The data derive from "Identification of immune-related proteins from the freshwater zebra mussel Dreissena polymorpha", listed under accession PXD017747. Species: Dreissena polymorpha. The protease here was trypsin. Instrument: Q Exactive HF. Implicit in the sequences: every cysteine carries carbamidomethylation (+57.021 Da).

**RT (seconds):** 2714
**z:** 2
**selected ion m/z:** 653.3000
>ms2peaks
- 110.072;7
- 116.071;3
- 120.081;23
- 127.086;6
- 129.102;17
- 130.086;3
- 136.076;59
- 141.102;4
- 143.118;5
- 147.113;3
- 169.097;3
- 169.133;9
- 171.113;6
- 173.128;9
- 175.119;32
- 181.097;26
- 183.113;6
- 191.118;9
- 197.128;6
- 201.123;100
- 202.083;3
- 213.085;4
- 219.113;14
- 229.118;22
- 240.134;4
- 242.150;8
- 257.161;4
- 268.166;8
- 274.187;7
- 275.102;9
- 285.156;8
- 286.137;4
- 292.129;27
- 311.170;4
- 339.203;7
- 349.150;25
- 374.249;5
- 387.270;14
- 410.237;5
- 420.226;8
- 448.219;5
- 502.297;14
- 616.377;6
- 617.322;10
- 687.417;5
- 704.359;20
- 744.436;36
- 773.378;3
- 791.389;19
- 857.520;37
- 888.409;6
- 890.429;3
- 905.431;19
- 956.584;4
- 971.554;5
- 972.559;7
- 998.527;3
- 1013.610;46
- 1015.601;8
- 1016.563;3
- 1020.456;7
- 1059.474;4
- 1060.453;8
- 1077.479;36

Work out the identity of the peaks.
175.119 y1; 274.187 y2; 387.270 y3; 502.297 y4; 617.322 y5; 704.359 y6; 791.389 y7; 905.431 y8; 1020.456 y9; 1077.479 y10; 229.118 b2; 286.137 b3; 257.161 y2-NH3; 773.378 y7-H2O; 888.409 y8-NH3; 1059.474 y10-H2O; 1060.453 y10-NH3; 201.123 a2

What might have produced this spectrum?
DLGDNSSDDLVR
Certainty: near certain, 99%
Could also be: nothing close